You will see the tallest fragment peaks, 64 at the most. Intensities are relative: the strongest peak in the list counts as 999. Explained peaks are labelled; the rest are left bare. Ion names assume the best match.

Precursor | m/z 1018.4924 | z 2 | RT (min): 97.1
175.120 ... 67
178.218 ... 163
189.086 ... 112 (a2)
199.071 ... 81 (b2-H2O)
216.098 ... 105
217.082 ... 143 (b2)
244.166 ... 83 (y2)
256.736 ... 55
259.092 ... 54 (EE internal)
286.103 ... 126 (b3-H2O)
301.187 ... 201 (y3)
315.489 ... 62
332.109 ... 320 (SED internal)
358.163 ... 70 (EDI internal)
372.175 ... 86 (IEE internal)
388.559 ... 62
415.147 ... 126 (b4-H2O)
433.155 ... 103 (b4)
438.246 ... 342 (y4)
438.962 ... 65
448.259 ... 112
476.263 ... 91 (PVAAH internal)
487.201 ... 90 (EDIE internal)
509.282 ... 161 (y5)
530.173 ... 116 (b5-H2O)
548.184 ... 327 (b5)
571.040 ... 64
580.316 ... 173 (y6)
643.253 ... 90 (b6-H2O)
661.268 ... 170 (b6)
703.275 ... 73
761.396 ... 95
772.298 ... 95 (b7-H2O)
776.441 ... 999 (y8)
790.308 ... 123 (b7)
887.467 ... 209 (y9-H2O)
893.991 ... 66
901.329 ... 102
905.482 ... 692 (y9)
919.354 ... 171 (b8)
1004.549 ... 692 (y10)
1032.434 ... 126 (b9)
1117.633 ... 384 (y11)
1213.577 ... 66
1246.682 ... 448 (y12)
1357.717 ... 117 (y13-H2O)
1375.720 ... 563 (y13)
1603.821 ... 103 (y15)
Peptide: DTSEDIEELVEPVAAHGPK (99%)
PTMs: none
Share of listed intensity explained: 87%
Bond coverage: 14 of 18
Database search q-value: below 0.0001
Species: Homo sapiens
Residues whose order the peaks leave open: D1-T2, S3-E4, P12-V13, P18-K19

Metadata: Taxon: Homo sapiens. Sample conditions: material: retinal pigment epithelium, organelle-enriched fraction; clinical group: no AMD (Minnesota Grading System stage 1). Enzyme: trypsin. Acquisition instrument: Orbitrap Fusion Lumos.